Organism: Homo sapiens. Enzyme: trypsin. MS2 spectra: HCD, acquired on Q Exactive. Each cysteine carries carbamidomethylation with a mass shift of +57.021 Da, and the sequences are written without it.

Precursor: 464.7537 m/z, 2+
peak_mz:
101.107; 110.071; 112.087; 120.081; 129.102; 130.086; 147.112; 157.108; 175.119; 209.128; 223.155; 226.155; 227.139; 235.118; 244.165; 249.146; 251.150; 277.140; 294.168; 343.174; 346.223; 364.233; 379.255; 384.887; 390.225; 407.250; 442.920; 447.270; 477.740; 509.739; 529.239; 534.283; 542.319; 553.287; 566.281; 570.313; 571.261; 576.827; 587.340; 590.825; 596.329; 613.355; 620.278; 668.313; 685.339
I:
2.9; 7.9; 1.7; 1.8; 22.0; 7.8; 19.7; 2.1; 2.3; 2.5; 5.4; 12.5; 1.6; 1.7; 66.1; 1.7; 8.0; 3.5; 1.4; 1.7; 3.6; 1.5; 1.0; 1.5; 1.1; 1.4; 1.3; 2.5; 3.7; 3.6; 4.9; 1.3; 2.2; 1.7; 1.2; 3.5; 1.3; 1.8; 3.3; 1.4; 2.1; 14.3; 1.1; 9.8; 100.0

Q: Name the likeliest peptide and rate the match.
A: RHLYDPK - firm, 99%

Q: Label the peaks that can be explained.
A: y1 (147.112), y2 (244.165), b2 (294.168), b3 (407.250), b4 (570.313), b5 (685.339), b5++ (343.174), y1-H2O (129.102), y1-NH3 (130.086), y2-H2O (226.155), y2-NH3 (227.139), b2-NH3 (277.140), b3-NH3 (390.225), b4-NH3 (553.287), b5-NH3 (668.313), a3 (379.255), a4 (542.319), internal HL-CO (223.155), internal HL (251.150), internal HLYD (529.239), imm. K (101.107), imm. H (110.071), imm. R-NH3 (112.087)